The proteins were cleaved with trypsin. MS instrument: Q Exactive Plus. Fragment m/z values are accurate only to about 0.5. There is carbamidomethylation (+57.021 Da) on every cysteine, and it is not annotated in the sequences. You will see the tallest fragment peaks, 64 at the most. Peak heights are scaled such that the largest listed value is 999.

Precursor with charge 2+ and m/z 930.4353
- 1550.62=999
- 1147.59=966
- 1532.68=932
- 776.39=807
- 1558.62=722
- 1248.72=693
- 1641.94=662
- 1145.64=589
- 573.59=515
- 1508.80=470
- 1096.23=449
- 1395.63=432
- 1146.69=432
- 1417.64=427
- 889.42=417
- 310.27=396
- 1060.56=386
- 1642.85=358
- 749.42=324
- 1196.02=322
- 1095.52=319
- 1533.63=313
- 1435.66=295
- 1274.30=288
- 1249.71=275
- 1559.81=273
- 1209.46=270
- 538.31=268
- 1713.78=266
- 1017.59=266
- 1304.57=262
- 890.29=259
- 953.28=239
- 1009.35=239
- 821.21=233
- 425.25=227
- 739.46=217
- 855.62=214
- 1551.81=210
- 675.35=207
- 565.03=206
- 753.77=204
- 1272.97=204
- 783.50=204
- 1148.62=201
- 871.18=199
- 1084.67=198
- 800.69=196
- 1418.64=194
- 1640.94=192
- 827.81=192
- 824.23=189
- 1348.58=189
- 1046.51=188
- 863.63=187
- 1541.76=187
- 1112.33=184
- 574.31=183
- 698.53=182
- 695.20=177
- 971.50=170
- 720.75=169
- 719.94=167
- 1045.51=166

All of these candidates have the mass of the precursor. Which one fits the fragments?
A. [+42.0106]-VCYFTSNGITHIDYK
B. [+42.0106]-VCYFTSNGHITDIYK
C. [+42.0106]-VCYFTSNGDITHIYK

Candidate A, [+42.0106]-VCYFTSNGITHIDYK. Ion types: b and y; matched: 19 for A, 14 for B and 13 for C.

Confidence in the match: 0.90
Fragment matches:
1550.62: b13
1147.59: y10
1532.68: b13-H2O
776.39: y6
1558.62: y13
1248.72: y11
1395.63: y12
1417.64: b12-H2O
889.42: y7
310.27: y2
1060.56: y9
1533.63: b13-H2O M+1
1435.66: b12
1249.71: y11 M+1
1559.81: y13 M+1
538.31: y4
1713.78: b14
1304.57: b11-H2O
890.29: y7 M+1
953.28: b8-H2O
425.25: y3
1551.81: b13 M+1
675.35: y5
1148.62: y10 M+1
1084.67: b9
1541.76: y13-NH3
574.31: y10++
698.53: y12++
695.20: b5-H2O
971.50: b8